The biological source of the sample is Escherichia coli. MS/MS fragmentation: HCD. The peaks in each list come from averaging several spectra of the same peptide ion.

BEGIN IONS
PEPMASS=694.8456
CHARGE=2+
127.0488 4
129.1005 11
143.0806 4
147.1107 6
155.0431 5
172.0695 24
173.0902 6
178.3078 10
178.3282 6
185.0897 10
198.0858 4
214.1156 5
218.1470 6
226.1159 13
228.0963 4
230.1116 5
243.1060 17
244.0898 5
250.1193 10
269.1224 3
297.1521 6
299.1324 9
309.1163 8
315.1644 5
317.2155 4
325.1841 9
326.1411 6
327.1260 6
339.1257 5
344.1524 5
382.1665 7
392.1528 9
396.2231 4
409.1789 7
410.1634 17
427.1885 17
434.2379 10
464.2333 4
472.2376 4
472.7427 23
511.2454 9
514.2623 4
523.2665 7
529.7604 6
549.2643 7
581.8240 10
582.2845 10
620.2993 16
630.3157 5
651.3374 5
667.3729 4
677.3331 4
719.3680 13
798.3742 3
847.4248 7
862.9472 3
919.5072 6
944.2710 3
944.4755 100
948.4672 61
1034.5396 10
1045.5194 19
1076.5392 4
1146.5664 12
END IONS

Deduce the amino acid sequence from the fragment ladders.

The precursor has m/z 694.8456 and charge 2+, which gives a neutral mass of 1387.677 Da.

y-ion ladder, read starting at the C-terminus, from H2O plus a proton (19.018):
y1 147.1107: +128.0929 = K
y2 250.1193: +103.0086 = C
y4 434.2379: +184.1186 = a gap that could be A + L/I
y5 549.2643: +115.0264 = D
y6 620.2993: +71.0350 = A
y7 719.3680: +99.0687 = V
y8 847.4248: +128.0568 = Q
y9 944.4755: +97.0507 = P
y10 1045.5194: +101.0439 = T
y11 1146.5664: +101.0470 = T
The gap from the last y ion to the whole peptide (MH+) is 242.12, which corresponds to a gap that could be E + L/I, or N + Q

b ions in order from the N-terminus, measured from a proton (1.007):
b2 172.0695: +171.0622 = a gap that could be G + N
b3 243.1060: +71.0365 = A
b4 344.1524: +101.0464 = T

Together the steps give [gap 171.0622]ATTPQVAD[gap 184.1186]CK, with each open stretch written as its mass.

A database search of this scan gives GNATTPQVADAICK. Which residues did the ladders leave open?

- GN: calculated 171.064, observed 171.0622
- AI: calculated 184.121, observed 184.1186
The peptide's calculated mass is 1387.677 Da.

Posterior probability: 99%
Fragment assignments: 944.4755 y9, 172.0695 b2, 472.7427 y9^2, 1045.5194 y10, 427.1885 b5-18, 243.1060 b3, 620.2993 y6, 719.3680 y7, 226.1159 internal PQ, 1146.5664 y11, 129.1005 y1-18, 250.1193 y2, 582.2845 internal PQVADA, 434.2379 y4, 325.1841 internal PQV, 511.2454 internal PQVAD, 549.2643 y5, 523.2665 y10^2, 847.4248 y8, 173.0902 internal AT, 147.1107 y1, 326.1411 b4-18, 327.1260 b4-17, 155.0431 b2-17, 344.1524 b4, 396.2231 internal PQVA, 514.2623 y10-18^2, 464.2333 y9-17^2